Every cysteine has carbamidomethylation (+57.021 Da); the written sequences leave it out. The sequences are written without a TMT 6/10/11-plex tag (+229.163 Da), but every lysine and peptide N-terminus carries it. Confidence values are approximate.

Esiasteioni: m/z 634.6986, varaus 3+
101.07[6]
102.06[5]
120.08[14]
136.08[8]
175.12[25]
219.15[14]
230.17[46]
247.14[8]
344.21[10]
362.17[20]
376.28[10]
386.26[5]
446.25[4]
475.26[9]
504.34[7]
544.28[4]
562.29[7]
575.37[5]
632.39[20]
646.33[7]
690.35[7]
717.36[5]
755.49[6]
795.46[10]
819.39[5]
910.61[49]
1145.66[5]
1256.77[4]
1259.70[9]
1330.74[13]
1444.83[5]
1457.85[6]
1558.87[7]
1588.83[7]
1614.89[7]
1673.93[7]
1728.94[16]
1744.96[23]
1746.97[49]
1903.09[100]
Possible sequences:
1. SEAEAAKNALNGIR | probable
Mods: only the fixed ones; Monoisotopic mass: 1901.0736 Da; Bond coverage: 8 of 13; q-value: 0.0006; Precursor neutral mass: 1901.074 Da
Fragment matches: imm(E) (102.06), y1 (175.12), cleaved tag (230.17), b2 (446.25), b4 (646.33), b5 (717.36), b7 (1145.66), y10 (1256.77), b8 (1259.70), b9 (1330.74), b12 (1614.89)

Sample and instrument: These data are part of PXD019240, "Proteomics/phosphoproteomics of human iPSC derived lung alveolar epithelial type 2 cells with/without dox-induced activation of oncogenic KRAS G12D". The sample originates from Homo sapiens. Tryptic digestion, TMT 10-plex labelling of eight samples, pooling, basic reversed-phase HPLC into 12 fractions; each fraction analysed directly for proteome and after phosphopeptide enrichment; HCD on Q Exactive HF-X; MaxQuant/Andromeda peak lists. The sample: strain: iPSC line with NKX2-1 GFP and SFTPC tdTomato reporters; material: iPSC-derived alveolar epithelial type 2 cells; genotype: doxycycline-inducible KRAS G12D in AAVS1; extract: whole proteome; tmt mix: doxycycline vs vehicle. The peptides come from proteins digested with trypsin. The spectra were recorded on Q Exactive HF-X. Fragment peaks have been charge-reduced to 1+ wherever their charge could be determined.